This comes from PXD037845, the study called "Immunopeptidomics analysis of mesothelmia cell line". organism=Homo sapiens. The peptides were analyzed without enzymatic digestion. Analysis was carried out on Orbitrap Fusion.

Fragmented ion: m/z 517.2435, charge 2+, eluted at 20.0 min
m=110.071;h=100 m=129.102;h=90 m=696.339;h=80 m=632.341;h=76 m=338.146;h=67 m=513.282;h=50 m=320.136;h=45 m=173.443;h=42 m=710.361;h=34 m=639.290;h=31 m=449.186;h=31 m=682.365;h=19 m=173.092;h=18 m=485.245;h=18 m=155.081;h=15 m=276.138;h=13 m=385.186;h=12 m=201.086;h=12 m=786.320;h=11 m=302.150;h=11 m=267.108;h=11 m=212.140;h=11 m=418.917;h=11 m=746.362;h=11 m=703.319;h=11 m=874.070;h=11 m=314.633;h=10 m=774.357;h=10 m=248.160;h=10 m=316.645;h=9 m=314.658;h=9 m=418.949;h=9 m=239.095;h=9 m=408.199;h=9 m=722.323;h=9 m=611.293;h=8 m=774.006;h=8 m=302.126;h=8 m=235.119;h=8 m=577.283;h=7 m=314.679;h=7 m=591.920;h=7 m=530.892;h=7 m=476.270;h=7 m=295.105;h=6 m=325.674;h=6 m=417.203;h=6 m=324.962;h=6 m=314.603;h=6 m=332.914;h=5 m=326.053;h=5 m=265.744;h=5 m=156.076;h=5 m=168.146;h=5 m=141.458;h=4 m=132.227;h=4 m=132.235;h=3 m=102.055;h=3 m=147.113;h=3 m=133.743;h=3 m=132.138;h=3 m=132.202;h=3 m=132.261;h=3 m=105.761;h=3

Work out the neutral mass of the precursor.
In daltons, 1032.472, from (m/z − 1.00728) × 2.

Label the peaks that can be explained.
{"y2": 248.160, "y6": 696.339, "y7++": 417.203, "b2": 201.086, "b3": 338.146, "b6": 639.290, "b7": 786.320, "y1-H2O": 102.055, "y6-CH4SO": 632.341, "y7-H2O++": 408.199, "b3-H2O": 320.136, "b7-CH4SO": 722.323, "a2": 173.092, "a6": 611.293, "precursor-CH4SO++": 485.245, "PGF internal": 302.150, "PGFM(+15.99) internal": 449.186, "PGFM(+15.99)K internal": 577.283, "Imm-H": 110.071}

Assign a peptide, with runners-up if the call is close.
AEHPGFM(+15.99)KT 95%

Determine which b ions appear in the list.
b2, b3, b6 and b7.

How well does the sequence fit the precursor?
theoretical_mz=517.2422; error=+2.5 ppm.

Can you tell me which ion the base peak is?
m/z: 110.071 | Ion: Imm-H | Description: the immonium ion of histidine

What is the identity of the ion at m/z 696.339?
m/z 696.339 corresponds to y6, i.e. the last 6 residues (PGFMKT), charge 1+.